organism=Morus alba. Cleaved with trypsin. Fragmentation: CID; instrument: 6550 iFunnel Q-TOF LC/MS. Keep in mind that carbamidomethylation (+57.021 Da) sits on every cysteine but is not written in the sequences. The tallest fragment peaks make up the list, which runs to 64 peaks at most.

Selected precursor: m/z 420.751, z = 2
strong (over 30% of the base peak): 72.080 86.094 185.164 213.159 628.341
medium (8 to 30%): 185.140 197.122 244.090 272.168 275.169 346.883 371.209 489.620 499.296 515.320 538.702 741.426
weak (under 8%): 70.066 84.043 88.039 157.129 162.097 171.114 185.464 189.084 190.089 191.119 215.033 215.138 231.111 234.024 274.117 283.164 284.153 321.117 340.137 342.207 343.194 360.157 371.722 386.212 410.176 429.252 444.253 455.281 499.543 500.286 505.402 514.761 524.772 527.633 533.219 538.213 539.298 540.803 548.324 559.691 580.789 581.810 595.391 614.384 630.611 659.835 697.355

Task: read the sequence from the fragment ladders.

The neutral mass is 839.487 Da for the 2+ precursor at m/z 420.751.

y ladder from the C-terminus, baseline water + proton = 19.018:
y2 272.168: +253.150 = possibly P + R (order not shown)
y3 386.212: +114.044 = N
y4 499.296: +113.084 = L/I
y5 628.341: +129.045 = E
y6 741.426: +113.085 = L/I
Gap between the last y ion and the whole peptide (MH+): 99.07 = V

b series read N-terminus first; origin at a proton (1.007):
b2 213.159: +212.152 = possibly L/I + V (order not shown)
b3 342.207: +129.048 = E
b4 455.281: +113.074 = L/I
Taking water and the last b ion from MH+ leaves 367.20 = a gap (residues unknown)

The steps fix VLELN(253.150 Da), where a mass stands for residues that they leave open. Read L as L or I.

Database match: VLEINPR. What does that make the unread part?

253.150 Da is PR, whose residues add up to 253.154.
The whole peptide comes to 839.487 Da, against 839.487 measured.

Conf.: 0.95
Labelled peaks:
immonium P 70.066
immonium V 72.080
immonium E-H2O 84.043
immonium L/I 86.094
a2 185.164
b2 213.159
y2 272.168
b3 342.207
y6^2 371.209
y3 386.212
b4 455.281
y4 499.296
y5 628.341
y6 741.426